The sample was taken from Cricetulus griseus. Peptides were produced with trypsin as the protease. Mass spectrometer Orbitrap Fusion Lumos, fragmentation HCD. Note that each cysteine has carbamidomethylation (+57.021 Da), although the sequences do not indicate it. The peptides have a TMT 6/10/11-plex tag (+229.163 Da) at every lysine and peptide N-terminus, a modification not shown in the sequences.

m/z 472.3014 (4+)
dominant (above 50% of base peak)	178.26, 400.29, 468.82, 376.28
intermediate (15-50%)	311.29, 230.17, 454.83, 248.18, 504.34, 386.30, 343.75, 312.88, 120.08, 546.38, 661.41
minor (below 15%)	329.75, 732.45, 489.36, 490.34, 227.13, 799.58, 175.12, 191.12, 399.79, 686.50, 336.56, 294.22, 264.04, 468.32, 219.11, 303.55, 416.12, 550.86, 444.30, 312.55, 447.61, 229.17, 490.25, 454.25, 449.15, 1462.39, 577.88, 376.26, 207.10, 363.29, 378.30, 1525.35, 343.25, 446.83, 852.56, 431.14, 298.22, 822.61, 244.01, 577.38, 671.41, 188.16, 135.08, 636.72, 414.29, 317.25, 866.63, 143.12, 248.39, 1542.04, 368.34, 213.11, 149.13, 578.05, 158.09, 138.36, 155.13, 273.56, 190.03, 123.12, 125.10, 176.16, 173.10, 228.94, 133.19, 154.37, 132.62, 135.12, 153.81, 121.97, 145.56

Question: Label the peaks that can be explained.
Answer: y1+ = 376.28, y2+ = 489.36, y3+ = 546.38, y4+ = 661.41, y5+ = 732.45, b1++ = 294.22, b2+ = 686.50, b2++ = 343.75, b3+ = 799.58, b3++ = 400.29, b4++ = 468.82, b4+++ = 312.88, b5++ = 504.34, b5+++ = 336.56, b6++ = 577.88, b8+++ = 447.61, AF-CO internal = 191.12, AF internal = 219.11, immonium F = 120.08, whole tag = 230.17

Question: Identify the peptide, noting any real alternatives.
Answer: KVIHAFADGLK
Posterior probability: 99%
Other possibilities: none

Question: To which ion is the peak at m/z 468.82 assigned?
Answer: m/z: 468.82 | Ion: b4++ | Description: the first 4 residues (KVIH), charge 2+

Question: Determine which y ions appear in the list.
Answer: y1, y2, y3, y4 and y5.

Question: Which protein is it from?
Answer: Olfactory receptor 52Z1-like protein (H671_3g10101, A0A061I7G5), residues 67 to 77; it is shared, with other genes numbering 3.

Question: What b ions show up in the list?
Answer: b1, b2, b3, b4, b5, b6 and b8.